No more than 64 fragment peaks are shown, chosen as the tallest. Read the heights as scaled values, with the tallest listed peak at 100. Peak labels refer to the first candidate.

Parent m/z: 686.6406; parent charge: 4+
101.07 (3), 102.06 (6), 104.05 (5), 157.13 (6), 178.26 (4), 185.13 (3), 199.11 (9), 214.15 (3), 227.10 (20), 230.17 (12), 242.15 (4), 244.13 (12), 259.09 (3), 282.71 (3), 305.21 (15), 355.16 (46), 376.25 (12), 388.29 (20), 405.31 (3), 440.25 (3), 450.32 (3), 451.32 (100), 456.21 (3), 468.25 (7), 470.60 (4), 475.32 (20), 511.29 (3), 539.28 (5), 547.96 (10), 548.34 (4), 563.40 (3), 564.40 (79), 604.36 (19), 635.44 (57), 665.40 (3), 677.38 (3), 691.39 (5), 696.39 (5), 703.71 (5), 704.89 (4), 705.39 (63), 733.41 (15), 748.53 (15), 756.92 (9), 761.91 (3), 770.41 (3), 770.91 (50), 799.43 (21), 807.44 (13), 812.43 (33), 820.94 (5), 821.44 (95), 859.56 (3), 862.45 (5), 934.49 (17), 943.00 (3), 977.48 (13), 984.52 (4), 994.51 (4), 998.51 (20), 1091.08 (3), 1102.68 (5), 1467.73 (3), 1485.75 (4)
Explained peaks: 451.32 y1 +K(tmtpro); 564.40 y2 +I; 282.71 y2++; 635.44 y3 +A; 748.53 y4 +L; 1102.68 y7 +PEQ; 376.25 b1 +(tmtpro)-A; 475.32 b2 +V; 604.36 b3 +E; 733.41 b4 +E; 862.45 b5 +E; 977.48 b6 +D; 705.39 b7++ +K(tmtpro); 770.91 b8++ +M; 821.44 b9++ +T; 934.49 b11++ +PE; 998.51 b12++ +Q; 859.56 y5-NH3; 696.39 b7-H2O++; 761.91 b8-H2O++; 812.43 b9-H2O++; 157.13 int(LA-CO); 185.13 int(LA); 199.11 int(TP); 214.15 int(QL-CO); 227.10 int(PE); 242.15 int(QL); 259.09 int(EE); 355.16 int(PEQ); 456.21 int(TPEQ); 468.25 int(PEQL); 539.28 int(PEQLA); 548.34 int(DK(tmtpro)); 665.40 int(K(tmtpro)MT); 677.38 int(EDK(tmtpro)); 101.07 immonium Q; 102.06 immonium E; 104.05 immonium M; 305.21 whole tag
Interpretation: (tmtpro)-AVEEEDK(tmtpro)MTPEQLAIK(tmtpro) - 99%
Precursor mass error: +1.4 ppm | Cleavages seen: 14 of 15 | Organism: Mus musculus | Measured neutral mass: 2742.533 Da | Residues whose order the peaks leave open: P10-E11

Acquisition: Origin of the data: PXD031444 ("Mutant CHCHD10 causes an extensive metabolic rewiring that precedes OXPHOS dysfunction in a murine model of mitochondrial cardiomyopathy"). The sample under study is from Mus musculus. The sample: material: heart. The protein sample was treated with trypsin for digestion. Run on Orbitrap Fusion Lumos, fragmented with HCD.